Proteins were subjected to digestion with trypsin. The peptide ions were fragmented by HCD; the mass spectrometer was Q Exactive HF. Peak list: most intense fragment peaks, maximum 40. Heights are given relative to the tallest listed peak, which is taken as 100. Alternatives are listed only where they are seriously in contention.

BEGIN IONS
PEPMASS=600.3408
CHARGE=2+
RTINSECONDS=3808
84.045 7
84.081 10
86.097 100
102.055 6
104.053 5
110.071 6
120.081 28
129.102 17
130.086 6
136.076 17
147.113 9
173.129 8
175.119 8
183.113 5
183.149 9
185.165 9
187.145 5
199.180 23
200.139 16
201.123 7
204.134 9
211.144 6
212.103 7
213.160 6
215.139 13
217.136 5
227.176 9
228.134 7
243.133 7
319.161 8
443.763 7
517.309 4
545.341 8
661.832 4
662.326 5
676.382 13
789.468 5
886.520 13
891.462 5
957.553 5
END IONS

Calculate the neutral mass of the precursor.
1198.667 Da. Working: subtract the proton mass 1.00728 from the m/z, then multiply by 2.

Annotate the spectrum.
175.119 y1 +R, 545.341 y5, 676.382 y6 +M, 789.468 y7 +L, 886.520 y8 +P, 443.763 y8(2+), 957.553 y9 +A, 243.133 b2 +EI, 102.055 a1, 215.139 a2, 173.129 internal-IS-CO, 183.113 internal-IS-H2O, 183.149 internal-PL-CO, 201.123 internal-IS, 211.144 internal-PL, 84.045 imm E-H2O, 86.097 imm L/I, 104.053 imm M

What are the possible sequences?
  EIAPLMGISIR, 0.90